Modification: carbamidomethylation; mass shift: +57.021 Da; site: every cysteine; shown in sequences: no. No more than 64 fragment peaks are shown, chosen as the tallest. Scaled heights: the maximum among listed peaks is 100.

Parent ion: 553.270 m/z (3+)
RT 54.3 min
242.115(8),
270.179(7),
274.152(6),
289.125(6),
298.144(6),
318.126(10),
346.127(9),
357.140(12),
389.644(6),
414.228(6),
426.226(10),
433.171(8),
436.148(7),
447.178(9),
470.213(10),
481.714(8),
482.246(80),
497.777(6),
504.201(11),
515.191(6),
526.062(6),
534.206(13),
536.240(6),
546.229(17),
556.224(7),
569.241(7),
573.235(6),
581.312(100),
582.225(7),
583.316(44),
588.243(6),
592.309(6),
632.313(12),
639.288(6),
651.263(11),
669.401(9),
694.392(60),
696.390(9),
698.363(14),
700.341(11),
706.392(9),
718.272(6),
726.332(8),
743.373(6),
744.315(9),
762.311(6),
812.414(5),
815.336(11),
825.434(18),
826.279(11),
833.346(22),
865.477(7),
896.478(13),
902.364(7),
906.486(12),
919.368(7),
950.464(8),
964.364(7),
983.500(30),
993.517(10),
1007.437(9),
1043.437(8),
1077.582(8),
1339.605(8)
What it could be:
1. DLTTDESAMLVGMFK (prob. 90%)
PTMs: none; Molecular formula: C71H116N16O25S2; Calculated monoisotopic mass: 1656.7739 Da; Matched intensity: 44%; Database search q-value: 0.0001; Organism: Flavobacterium johnsoniae
Annotated peaks:
242.115(8) = unassigned,
270.179(7) = LVG internal,
274.152(6) = unassigned,
289.125(6) = unassigned,
298.144(6) = unassigned,
318.126(10) = TTD internal,
346.127(9) = unassigned,
357.140(12) = unassigned,
389.644(6) = unassigned,
414.228(6) = unassigned,
426.226(10) = unassigned,
433.171(8) = unassigned,
436.148(7) = unassigned,
447.178(9) = unassigned,
470.213(10) = unassigned,
481.714(8) = unassigned,
482.246(80) = y4,
497.777(6) = unassigned,
504.201(11) = unassigned,
515.191(6) = unassigned,
526.062(6) = unassigned,
534.206(13) = unassigned,
536.240(6) = unassigned,
546.229(17) = unassigned,
556.224(7) = unassigned,
569.241(7) = unassigned,
573.235(6) = unassigned,
581.312(100) = y5,
582.225(7) = unassigned,
583.316(44) = unassigned,
588.243(6) = unassigned,
592.309(6) = unassigned,
632.313(12) = unassigned,
639.288(6) = unassigned,
651.263(11) = unassigned,
669.401(9) = unassigned,
694.392(60) = y6,
696.390(9) = unassigned,
698.363(14) = unassigned,
700.341(11) = unassigned,
706.392(9) = unassigned,
718.272(6) = unassigned,
726.332(8) = unassigned,
743.373(6) = unassigned,
744.315(9) = b7-H2O,
762.311(6) = b7,
812.414(5) = unassigned,
815.336(11) = b8-H2O,
825.434(18) = y7,
826.279(11) = unassigned,
833.346(22) = b8,
865.477(7) = unassigned,
896.478(13) = y8,
902.364(7) = unassigned,
906.486(12) = unassigned,
919.368(7) = unassigned,
950.464(8) = unassigned,
964.364(7) = unassigned,
983.500(30) = y9,
993.517(10) = unassigned,
1007.437(9) = unassigned,
1043.437(8) = unassigned,
1077.582(8) = unassigned,
1339.605(8) = unassigned

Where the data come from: This one is from Flavobacterium johnsoniae. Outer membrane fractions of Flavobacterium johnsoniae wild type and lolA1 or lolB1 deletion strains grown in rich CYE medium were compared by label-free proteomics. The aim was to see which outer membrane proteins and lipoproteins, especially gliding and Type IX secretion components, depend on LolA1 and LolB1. Proteins were cut into peptides with trypsin. Instrument for these spectra: timsTOF Pro.